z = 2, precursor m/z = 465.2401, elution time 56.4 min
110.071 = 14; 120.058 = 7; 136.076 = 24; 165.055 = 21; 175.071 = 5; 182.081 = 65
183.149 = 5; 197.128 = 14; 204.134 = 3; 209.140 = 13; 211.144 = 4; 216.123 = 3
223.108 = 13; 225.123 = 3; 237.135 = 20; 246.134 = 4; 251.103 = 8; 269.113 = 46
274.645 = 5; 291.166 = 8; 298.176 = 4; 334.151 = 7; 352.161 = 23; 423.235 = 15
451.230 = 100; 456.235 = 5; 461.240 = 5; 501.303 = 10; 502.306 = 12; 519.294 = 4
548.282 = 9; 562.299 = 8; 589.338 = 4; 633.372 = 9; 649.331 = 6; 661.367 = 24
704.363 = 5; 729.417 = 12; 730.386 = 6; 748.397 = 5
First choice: HVDVPLSY
Confidence: very high
Could also be: none in contention
Calculated mass: 928.4654 Da | Error: +0.2 ppm | Explained intensity: 77% | Order taken from the database: H1-V2
Peak assignments:
110.071 = 14 immonium H; 120.058 = 7 ?; 136.076 = 24 immonium Y; 165.055 = 21 ?; 175.071 = 5 ?; 182.081 = 65 y1
183.149 = 5 internal PL-28; 197.128 = 14 internal VP; 204.134 = 3 ?; 209.140 = 13 a2; 211.144 = 4 internal PL; 216.123 = 3 ?
223.108 = 13 ?; 225.123 = 3 ?; 237.135 = 20 b2; 246.134 = 4 ?; 251.103 = 8 y2-18; 269.113 = 46 y2
274.645 = 5 b5^2; 291.166 = 8 ?; 298.176 = 4 internal PLS; 334.151 = 7 b3-18; 352.161 = 23 b3; 423.235 = 15 a4
451.230 = 100 b4; 456.235 = 5 precursor-18^2; 461.240 = 5 y4-18; 501.303 = 10 ?; 502.306 = 12 ?; 519.294 = 4 ?
548.282 = 9 b5; 562.299 = 8 ?; 589.338 = 4 ?; 633.372 = 9 a6; 649.331 = 6 ?; 661.367 = 24 b6
704.363 = 5 ?; 729.417 = 12 ?; 730.386 = 6 b7-18; 748.397 = 5 b7

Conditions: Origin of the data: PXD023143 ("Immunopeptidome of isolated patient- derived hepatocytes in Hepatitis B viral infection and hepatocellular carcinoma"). Organism of origin: Homo sapiens. Sample details: extract: HLA-I bound peptides (immunoprecipitation). The peptides went into the measurement without being digested by a protease. Fragmentation: HCD; instrument: Orbitrap Fusion Lumos.